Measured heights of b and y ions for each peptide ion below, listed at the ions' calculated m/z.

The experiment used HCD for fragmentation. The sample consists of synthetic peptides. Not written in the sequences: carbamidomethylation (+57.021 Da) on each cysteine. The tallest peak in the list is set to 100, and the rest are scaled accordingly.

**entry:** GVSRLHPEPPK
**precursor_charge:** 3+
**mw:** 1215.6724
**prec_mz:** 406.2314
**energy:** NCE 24
Peak m/z | Height | Ion
147.113 | 20 | y1
157.097 | 10 | b2
284.160 | 100 | y5++
325.690 | 34 | b6++
341.218 | 56 | y3
400.230 | 7 | b4
438.738 | 44 | b8++
487.264 | 91 | b9++
513.314 | 36 | b5
530.799 | 30 | y9++
535.791 | 12 | b10++
567.314 | 21 | y5
650.373 | 61 | b6
876.469 | 10 | b8

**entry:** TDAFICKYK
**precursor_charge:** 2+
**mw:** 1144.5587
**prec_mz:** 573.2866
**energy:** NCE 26
Peak m/z | Height | Ion
147.113 | 11 | y1
217.082 | 61 | b2
288.119 | 49 | b3
310.176 | 13 | y2
356.197 | 3 | y5++
429.731 | 9 | y6++
435.187 | 20 | b4
438.271 | 8 | y3
465.249 | 100 | y7++
522.763 | 28 | y8++
548.271 | 6 | b5
598.302 | 48 | y4
708.302 | 2 | b6
711.386 | 58 | y5
836.397 | 3 | b7
858.454 | 48 | y6
929.491 | 51 | y7
999.460 | 9 | b8
1044.518 | 7 | y8

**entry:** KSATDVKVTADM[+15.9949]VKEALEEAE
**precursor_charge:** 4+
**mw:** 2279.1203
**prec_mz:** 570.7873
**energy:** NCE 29
Peak m/z | Height | Ion
148.060 | 100 | y1
216.134 | 1 | b2
219.098 | 26 | y2
348.140 | 2 | y3
415.243 | 3 | b8++
503.246 | 5 | b5
558.798 | 5 | b11++
564.294 | 10 | b16+++
601.989 | 10 | b17+++
602.314 | 13 | b6
632.316 | 4 | b12++
645.003 | 10 | b18+++
681.850 | 10 | b13++
688.017 | 25 | b19+++
711.696 | 14 | b20+++
745.898 | 3 | b14++
810.419 | 5 | b15++
845.938 | 5 | b16++
902.480 | 6 | b17++
967.001 | 4 | b18++

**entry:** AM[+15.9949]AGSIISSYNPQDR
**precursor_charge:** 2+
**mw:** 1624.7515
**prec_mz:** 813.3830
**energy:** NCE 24
Peak m/z | Height | Ion
175.119 | 6 | y1
219.080 | 22 | b2
290.117 | 11 | b3
290.146 | 3 | y2
347.138 | 9 | b4
418.204 | 2 | y3
434.170 | 11 | b5
515.257 | 43 | y4
540.259 | 1 | y9++
547.254 | 23 | b6
596.801 | 1 | y10++
629.300 | 20 | y5
660.339 | 17 | b7
668.828 | 1 | y12++
704.347 | 6 | y13++
747.371 | 6 | b8
777.865 | 3 | y14++
792.363 | 18 | y6
834.403 | 3 | b9
879.396 | 30 | y7
966.428 | 100 | y8
997.466 | 3 | b10
1079.512 | 75 | y9
1111.509 | 9 | b11
1192.596 | 20 | y10
1279.628 | 11 | y11
1336.649 | 15 | y12
1407.686 | 20 | y13
1451.647 | 1 | b14

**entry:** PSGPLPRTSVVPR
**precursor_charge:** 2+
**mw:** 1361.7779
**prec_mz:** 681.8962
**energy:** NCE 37
Peak m/z | Height | Ion
175.119 | 100 | y1
185.092 | 19 | b2
242.114 | 34 | b3
272.172 | 69 | y2
371.240 | 14 | y3
452.250 | 14 | b5
456.275 | 28 | y8++
496.780 | 16 | b10++
561.343 | 14 | y10++
589.854 | 18 | y11++
633.370 | 19 | y12++
658.388 | 37 | y6
992.552 | 40 | b10
1091.621 | 73 | b11
1188.674 | 10 | b12

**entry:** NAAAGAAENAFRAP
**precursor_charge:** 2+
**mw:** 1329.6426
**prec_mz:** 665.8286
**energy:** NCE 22
Peak m/z | Height | Ion
116.071 | 92 | y1
186.087 | 43 | b2
187.108 | 34 | y2
257.124 | 62 | b3
328.162 | 55 | b4
343.209 | 30 | y3
385.183 | 12 | b5
456.220 | 28 | b6
490.277 | 25 | y4
527.257 | 14 | b7
537.770 | 7 | y11++
561.314 | 13 | y5
572.778 | 63 | b12++
573.289 | 60 | y12++
608.297 | 100 | b13++
656.300 | 18 | b8
675.357 | 21 | y6
770.343 | 5 | b9
804.400 | 28 | y7
841.380 | 12 | b10
875.437 | 47 | y8
946.474 | 16 | y9
988.448 | 7 | b11
1003.496 | 62 | y10
1074.533 | 44 | y11
1144.549 | 23 | b12
1145.570 | 22 | y12
1215.587 | 16 | b13